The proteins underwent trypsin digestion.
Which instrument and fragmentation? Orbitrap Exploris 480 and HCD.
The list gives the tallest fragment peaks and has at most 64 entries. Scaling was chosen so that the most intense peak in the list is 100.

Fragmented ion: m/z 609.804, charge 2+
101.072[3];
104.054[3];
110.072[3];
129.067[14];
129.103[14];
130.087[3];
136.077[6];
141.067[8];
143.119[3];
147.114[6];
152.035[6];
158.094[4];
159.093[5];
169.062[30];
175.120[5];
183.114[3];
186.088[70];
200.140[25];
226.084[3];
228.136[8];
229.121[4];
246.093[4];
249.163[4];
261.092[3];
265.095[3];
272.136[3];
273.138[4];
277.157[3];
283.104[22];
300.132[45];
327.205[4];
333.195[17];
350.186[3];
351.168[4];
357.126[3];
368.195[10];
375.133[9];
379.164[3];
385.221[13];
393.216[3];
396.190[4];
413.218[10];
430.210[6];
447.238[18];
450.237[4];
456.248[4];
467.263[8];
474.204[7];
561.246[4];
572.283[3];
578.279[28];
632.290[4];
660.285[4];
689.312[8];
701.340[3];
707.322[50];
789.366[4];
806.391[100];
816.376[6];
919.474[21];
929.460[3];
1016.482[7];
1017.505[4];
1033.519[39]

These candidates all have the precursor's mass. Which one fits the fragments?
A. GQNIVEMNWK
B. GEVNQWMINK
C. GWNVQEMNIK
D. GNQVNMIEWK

A = GQNIVEMNWK.

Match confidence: 0.99
Peaks accounted for:
Q immonium 101.072
M immonium 104.054
y1-18 129.103
y1-17 130.087
y1 147.114
a2 158.094
W immonium 159.093
b2-17 169.062
b2 186.088
internal NI-28 200.140
internal NI 228.136
internal VE 229.121
internal MN 246.093
internal EM 261.092
a3 272.136
b3-17 283.104
b3 300.132
internal NIV 327.205
y2 333.195
internal EMN-18 357.126
internal EMN 375.133
a4 385.221
b4-17 396.190
b4 413.218
y3-17 430.210
y3 447.238
internal NIVE 456.248
internal VEMN 474.204
y4-17 561.246
y9-18(2+) 572.283
y4 578.279
y5-18 689.312
y5 707.322
y6-17 789.366
y6 806.391
y7 919.474
y8 1033.519